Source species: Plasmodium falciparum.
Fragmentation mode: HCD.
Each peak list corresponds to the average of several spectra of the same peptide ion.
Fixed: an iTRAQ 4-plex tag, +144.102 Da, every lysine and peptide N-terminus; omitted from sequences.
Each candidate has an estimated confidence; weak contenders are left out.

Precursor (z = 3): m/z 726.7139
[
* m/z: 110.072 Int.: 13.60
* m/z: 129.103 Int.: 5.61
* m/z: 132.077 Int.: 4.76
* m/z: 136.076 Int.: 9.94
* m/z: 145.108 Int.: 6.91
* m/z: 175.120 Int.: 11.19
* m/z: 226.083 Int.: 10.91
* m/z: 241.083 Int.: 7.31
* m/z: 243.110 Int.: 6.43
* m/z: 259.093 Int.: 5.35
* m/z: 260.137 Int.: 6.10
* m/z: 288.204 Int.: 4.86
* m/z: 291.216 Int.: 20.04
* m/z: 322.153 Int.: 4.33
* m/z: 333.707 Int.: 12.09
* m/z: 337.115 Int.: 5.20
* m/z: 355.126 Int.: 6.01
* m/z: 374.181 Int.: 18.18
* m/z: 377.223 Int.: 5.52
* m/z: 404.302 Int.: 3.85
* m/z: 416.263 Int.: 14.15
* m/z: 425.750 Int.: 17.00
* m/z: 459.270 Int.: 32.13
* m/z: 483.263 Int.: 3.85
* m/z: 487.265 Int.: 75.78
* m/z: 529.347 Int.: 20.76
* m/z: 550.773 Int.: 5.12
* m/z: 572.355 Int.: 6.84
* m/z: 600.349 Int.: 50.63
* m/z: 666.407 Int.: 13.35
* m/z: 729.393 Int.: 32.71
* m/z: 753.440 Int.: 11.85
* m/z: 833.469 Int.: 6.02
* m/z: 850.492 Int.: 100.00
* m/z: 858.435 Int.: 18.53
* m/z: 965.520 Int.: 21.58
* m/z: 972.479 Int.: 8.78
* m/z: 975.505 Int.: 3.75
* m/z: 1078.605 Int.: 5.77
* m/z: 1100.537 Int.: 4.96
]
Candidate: DNLIEENQIDPSHIQLR - 99%
Modified residues: only the fixed ones
Formula: C90[13C]3H152N27[15N]O32
Theoretical neutral mass: 2177.1198 Da
Explained intensity: 88%
Residues the ladder does not order: none
Fragment ions: 110.072 is imm(H) | 145.108 is whole tag | 175.120 is y1 | 241.083 is internal EE-H2O | 243.110 is internal NQ | 259.093 is internal EE | 260.137 is b1 | 288.204 is y2 | 322.153 is internal PSH | 333.707 is y5^2+ | 374.181 is b2 | 377.223 is y6^2+ | 416.263 is y3 | 425.750 is y7^2+ | 459.270 is a3 | 483.263 is y8^2+ | 487.265 is b3 | 529.347 is y4 | 572.355 is a4 | 600.349 is b4 | 666.407 is y5 | 729.393 is b5 | 753.440 is y6 | 833.469 is y7-NH3 | 850.492 is y7 | 858.435 is b6 | 965.520 is y8 | 972.479 is b7 | 1078.605 is y9 | 1100.537 is b8